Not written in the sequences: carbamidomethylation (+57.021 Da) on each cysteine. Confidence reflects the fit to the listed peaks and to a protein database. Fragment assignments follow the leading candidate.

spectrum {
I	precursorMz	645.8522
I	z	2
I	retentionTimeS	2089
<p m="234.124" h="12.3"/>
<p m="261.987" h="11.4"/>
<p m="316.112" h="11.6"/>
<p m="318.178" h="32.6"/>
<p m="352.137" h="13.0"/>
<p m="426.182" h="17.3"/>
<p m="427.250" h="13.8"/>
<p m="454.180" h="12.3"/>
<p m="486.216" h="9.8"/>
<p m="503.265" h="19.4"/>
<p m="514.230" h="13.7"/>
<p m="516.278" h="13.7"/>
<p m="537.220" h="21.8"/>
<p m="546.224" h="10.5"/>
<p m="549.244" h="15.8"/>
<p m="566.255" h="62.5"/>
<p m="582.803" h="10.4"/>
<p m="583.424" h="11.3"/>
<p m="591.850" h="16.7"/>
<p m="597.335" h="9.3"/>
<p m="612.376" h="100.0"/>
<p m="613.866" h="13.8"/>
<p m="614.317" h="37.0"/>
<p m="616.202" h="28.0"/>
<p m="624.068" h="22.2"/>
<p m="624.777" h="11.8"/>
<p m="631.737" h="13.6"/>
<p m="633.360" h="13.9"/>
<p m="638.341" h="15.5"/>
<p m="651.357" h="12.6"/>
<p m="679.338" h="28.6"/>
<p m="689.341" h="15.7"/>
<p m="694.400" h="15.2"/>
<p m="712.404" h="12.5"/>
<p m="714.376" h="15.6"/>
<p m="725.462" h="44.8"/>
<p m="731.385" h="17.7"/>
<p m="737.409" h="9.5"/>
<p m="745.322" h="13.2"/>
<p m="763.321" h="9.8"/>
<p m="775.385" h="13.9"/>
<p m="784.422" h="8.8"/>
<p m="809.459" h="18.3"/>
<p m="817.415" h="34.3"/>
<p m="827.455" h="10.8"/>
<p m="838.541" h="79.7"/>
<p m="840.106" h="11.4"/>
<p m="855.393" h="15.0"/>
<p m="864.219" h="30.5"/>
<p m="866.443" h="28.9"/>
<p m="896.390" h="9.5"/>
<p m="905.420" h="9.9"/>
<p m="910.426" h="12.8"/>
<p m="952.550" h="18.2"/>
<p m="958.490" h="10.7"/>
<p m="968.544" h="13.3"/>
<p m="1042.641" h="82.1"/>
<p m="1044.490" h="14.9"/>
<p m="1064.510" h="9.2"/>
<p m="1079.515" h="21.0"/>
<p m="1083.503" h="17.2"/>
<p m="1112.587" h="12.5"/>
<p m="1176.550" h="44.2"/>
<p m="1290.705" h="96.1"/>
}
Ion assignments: 612.38 -> y5, 725.46 -> y6, 838.54 -> y7, 1042.64 -> y9, 566.26 -> b5, 679.34 -> b6, 1290.71 -> prec, 318.18 -> int GFL
ID: TM[+15.9949]GFLIPVIQR (0.90)
Modifications: oxidation on M2 | Formula: C59H99N15O15S | Theoretical neutral mass: 1289.7166 Da | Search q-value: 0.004 | Protein match: ATP-dependent RNA helicase (PDIGIT_LOCUS3886, A0A9W4U7Q8) | Taxon: Periconia digitata | Measured neutral mass: 1289.690 Da

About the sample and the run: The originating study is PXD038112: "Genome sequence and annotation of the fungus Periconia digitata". This sample is of Periconia digitata origin. Sample conditions: strain: Y3 (CNCM I-4278); material: mycelium. The sample was digested using trypsin. For these measurements the instrument was timsTOF Pro.